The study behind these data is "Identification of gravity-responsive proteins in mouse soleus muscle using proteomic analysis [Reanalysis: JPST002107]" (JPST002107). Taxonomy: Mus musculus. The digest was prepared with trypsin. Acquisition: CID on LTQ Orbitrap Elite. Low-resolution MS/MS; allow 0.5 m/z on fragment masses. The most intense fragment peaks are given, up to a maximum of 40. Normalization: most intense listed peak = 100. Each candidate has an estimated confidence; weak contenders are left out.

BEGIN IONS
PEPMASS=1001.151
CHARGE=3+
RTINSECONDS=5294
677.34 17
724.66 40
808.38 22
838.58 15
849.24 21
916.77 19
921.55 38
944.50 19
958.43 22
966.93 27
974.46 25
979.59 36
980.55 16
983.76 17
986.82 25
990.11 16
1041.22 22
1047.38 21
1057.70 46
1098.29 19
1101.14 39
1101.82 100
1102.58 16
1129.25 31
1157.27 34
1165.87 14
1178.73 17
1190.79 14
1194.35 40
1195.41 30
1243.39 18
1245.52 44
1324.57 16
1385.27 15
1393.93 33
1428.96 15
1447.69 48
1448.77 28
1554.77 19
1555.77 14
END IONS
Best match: ASNTSEVYFDGVK[Carbamidomethyl]VPSENVLGEVGDGFK, 30% or other, 70%
Precursor neutral mass: 3000.431 Da
Fragment annotation:
1447.69  y14
724.66  y14(2+)
921.55  y9
1157.27  y21(2+)
1448.77  y14 isotope
808.38  y8
1041.22  b19(2+)
944.50  y18(2+)
1554.77  b14
1190.79  b22(2+)
1555.77  b14 isotope